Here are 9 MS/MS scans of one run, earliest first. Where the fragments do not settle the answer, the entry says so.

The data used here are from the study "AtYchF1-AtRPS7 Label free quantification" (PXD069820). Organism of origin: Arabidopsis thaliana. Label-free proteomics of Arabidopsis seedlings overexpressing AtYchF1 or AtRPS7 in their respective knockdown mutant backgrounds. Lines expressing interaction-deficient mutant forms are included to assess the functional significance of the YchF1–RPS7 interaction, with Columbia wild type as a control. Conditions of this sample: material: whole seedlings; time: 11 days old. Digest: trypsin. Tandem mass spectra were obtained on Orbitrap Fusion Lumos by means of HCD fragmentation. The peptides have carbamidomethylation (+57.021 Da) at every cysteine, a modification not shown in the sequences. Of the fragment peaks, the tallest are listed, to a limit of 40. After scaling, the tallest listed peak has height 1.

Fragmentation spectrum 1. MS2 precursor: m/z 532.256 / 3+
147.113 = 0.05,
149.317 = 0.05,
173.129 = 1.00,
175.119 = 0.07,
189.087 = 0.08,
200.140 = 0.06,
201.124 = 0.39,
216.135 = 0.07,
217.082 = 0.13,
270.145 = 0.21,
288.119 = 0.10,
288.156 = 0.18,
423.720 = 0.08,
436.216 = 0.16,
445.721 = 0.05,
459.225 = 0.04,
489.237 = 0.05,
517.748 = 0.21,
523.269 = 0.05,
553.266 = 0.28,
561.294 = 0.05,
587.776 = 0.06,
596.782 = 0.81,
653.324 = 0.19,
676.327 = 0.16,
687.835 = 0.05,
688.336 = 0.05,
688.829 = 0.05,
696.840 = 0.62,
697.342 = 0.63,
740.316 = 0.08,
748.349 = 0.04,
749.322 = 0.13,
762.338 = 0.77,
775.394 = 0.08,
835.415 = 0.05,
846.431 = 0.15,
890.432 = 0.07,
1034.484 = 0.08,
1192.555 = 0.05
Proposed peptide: not identified

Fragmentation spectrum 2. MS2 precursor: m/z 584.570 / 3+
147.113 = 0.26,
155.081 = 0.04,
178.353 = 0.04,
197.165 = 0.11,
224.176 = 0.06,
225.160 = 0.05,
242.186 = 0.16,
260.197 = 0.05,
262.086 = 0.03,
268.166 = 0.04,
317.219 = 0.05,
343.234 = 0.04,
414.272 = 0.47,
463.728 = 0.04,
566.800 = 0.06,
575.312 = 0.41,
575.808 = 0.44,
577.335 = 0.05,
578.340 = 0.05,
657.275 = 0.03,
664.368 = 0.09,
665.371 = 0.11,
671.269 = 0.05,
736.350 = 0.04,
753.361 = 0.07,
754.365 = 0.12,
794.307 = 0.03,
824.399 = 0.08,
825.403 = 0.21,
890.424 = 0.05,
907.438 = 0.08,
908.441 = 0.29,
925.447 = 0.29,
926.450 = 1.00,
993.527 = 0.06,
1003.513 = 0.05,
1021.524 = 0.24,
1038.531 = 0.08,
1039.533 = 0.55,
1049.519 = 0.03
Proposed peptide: CAHHNNHHEGFMNF, 0.60
Fragment matches:
ion	m/z
b11^2	671.269

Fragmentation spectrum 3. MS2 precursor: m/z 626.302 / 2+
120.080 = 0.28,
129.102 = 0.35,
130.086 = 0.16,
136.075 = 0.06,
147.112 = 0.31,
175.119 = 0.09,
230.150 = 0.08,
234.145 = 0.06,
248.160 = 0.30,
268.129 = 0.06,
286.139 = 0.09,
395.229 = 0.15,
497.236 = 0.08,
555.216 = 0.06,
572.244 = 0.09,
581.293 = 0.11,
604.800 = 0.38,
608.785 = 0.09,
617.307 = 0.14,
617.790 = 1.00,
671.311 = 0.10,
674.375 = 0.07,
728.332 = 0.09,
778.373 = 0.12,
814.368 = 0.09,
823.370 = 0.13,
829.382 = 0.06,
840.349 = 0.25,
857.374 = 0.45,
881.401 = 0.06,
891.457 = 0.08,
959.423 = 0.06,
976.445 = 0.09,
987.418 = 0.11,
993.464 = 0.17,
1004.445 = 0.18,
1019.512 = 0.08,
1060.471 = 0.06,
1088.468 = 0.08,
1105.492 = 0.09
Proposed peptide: [Carbamyl]-NREEVGEFTK, 0.80
Fragment matches:
ion	m/z
imm F	120.080
y1-H2O	129.102
y1-NH3	130.086
y1	147.112
y2-H2O	230.150
y2	248.160
internal EVG-H2O	268.129
internal EVG	286.139
y3	395.229
b4-NH3	555.216
b4	572.244
y5	581.293
precursor-NH3^2	617.790
b5	671.311
b6	728.332
a7	829.382
b7-NH3	840.349
b7	857.374
a8	976.445
b8-NH3	987.418
b8	1004.445
b9-NH3	1088.468
b9	1105.492

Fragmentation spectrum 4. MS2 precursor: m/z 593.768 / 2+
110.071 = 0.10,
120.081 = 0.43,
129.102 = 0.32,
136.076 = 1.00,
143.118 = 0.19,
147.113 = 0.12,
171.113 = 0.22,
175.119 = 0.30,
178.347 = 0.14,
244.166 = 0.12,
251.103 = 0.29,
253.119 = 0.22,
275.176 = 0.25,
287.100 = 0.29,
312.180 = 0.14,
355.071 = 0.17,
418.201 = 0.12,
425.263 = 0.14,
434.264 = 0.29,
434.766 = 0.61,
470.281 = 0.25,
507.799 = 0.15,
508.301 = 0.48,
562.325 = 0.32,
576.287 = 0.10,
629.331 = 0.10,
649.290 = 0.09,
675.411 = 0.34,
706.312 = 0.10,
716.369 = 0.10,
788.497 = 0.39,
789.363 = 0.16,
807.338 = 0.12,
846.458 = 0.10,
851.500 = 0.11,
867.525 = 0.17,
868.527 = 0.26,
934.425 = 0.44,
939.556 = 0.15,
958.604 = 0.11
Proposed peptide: FKEEDGIDYA, 0.55
Fragment matches:
ion	m/z
imm F	120.081
imm Y	136.076
y2	253.119
b5	649.290
b6	706.312
b8	934.425

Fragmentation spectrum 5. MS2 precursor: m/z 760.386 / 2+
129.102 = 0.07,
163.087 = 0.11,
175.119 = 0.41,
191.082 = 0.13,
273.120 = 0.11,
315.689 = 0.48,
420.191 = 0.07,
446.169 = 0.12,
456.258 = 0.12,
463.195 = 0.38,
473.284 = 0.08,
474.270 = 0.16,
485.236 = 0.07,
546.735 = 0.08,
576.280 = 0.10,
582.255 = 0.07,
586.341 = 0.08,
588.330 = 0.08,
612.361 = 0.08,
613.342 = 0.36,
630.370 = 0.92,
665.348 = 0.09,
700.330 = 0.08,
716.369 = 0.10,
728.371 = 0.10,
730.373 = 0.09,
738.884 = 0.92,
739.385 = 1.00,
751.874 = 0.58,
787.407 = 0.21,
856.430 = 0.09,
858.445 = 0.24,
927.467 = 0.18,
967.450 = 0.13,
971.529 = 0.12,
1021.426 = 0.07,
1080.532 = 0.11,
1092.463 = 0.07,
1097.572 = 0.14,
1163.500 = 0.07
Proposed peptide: [Carbamyl]-FSQGLAQDPTTRR, 0.40
Fragment matches:
ion	m/z
a1	163.087
y1	175.119
b1	191.082
internal SQG	273.120
b4-NH3	446.169
internal PTTR	456.258
b4	463.195
b5	576.280
y5-H2O	612.361
y5-NH3	613.342
y5	630.370
y12^2	665.348
y6-NH3	728.371
precursor-NH3^2	751.874
y7-NH3	856.430
y8-NH3	927.467
y10-NH3	1097.572

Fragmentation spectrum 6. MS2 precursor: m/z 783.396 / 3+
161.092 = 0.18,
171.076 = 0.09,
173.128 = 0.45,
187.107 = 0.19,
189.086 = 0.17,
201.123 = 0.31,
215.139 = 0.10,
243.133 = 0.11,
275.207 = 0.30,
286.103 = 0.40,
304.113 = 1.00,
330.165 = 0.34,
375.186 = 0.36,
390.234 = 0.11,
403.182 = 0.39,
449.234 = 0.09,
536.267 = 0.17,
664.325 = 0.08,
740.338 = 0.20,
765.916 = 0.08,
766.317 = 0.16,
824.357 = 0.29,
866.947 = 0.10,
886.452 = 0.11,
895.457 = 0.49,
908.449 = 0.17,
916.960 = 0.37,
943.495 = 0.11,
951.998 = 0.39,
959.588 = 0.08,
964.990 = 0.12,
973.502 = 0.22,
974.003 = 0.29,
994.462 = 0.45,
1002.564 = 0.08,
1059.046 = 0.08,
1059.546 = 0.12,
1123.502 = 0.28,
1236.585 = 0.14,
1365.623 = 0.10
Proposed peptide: no reliable match

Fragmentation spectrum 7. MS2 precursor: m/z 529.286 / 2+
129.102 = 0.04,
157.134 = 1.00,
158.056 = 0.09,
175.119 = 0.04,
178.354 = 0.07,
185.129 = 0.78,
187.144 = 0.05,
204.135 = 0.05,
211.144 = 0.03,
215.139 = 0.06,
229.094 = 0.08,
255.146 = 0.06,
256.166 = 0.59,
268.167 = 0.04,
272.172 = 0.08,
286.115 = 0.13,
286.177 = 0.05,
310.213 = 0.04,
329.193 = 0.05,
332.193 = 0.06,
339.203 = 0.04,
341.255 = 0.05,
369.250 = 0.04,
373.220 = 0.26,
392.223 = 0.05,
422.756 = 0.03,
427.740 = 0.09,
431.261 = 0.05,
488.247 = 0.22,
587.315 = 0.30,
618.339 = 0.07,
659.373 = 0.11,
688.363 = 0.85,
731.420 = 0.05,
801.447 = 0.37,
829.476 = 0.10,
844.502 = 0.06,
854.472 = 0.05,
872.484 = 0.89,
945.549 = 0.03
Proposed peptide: [Carbamyl]-GGAGLEVVQGK, 0.35
Fragment matches:
ion	m/z
y1-H2O	129.102
b2	158.056
y2	204.135
b3	229.094
b4	286.115
y3	332.193
y4	431.261
y6	659.373
y8	829.476

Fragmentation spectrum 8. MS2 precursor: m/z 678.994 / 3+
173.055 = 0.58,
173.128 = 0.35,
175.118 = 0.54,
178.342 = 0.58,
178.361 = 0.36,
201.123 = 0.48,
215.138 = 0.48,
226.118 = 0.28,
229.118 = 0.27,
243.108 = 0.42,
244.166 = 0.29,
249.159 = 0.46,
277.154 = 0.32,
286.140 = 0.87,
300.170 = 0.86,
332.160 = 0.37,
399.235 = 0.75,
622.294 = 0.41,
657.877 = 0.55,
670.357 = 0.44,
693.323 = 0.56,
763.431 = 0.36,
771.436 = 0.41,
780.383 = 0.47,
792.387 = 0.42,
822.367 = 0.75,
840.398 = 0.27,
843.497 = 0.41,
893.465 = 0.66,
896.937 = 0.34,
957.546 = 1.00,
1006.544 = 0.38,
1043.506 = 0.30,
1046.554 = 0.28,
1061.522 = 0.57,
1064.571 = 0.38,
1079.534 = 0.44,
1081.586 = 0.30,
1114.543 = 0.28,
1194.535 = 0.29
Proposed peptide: [Carbamyl]-AQLDELKSDAVEAMESQK, 0.35
Fragment matches:
ion	m/z
b2	243.108
y5	622.294
y6	693.323
y7	822.367
y15^2	840.398
y16^2	896.937
b9	1043.506
b10	1114.543
y11	1194.535

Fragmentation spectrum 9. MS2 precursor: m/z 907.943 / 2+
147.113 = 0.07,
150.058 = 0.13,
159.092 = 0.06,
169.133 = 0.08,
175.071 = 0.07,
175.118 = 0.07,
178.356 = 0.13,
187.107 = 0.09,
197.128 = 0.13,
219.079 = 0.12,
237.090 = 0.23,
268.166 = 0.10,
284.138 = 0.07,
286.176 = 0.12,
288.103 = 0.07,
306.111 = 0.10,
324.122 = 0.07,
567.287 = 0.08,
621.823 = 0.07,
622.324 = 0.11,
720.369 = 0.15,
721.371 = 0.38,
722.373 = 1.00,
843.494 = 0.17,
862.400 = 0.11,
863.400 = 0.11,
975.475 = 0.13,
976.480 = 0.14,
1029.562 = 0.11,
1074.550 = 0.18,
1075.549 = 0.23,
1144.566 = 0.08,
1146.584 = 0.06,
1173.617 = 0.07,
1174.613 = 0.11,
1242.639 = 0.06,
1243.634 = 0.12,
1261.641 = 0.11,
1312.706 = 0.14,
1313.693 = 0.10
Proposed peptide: ADDSNPWWGLLENAVK, 0.75
Fragment matches:
ion	m/z
y1	147.113
imm W	159.092
y8	843.494
y15-H2O^2	863.400
y9	1029.562
y11	1312.706